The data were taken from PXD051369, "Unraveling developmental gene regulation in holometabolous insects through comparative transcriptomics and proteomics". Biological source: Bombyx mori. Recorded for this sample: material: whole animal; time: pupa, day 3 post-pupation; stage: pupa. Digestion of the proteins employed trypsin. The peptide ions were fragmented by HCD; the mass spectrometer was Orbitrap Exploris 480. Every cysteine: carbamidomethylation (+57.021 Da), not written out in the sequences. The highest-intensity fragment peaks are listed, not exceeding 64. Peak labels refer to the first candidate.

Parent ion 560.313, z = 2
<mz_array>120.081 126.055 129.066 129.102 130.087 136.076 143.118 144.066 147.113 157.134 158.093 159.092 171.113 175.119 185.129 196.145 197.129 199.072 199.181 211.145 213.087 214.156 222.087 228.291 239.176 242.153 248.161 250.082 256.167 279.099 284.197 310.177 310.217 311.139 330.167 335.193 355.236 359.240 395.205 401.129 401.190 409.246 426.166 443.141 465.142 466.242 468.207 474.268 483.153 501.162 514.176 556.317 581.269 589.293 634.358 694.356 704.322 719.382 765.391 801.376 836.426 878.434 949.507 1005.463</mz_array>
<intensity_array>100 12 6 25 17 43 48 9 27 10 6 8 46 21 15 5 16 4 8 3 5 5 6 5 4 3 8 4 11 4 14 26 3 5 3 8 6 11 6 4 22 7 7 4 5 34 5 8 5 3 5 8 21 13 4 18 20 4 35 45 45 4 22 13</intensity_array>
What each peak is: 175.12 [y1 +R] | 395.21 [y3 +GY] | 466.24 [y4 +A] | 581.27 [y5 +D] | 694.36 [y6 +L] | 765.39 [y7 +A] | 836.43 [y8 +A] | 949.51 [y9 +L] | 171.11 [b2 +AV] | 284.20 [b3 +L] | 355.24 [b4 +A] | 158.09 [y1-NH3] | 143.12 [a2] | 256.17 [int(LAA)] | 136.08 [imm. Y]
Matches:
1) AVLAALDAGYR, very high, 99%
Molecular formula: C50H82N14O15
Calculated monoisotopic mass: 1118.6084 Da
Intensity explained: 41%
Backbone bonds with an ion: 8 of 10
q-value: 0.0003
Protein's organism: Bombyx mori
Precursor neutral mass: 1118.611 Da
Residues the ladder does not order: A1-V2, G9-Y10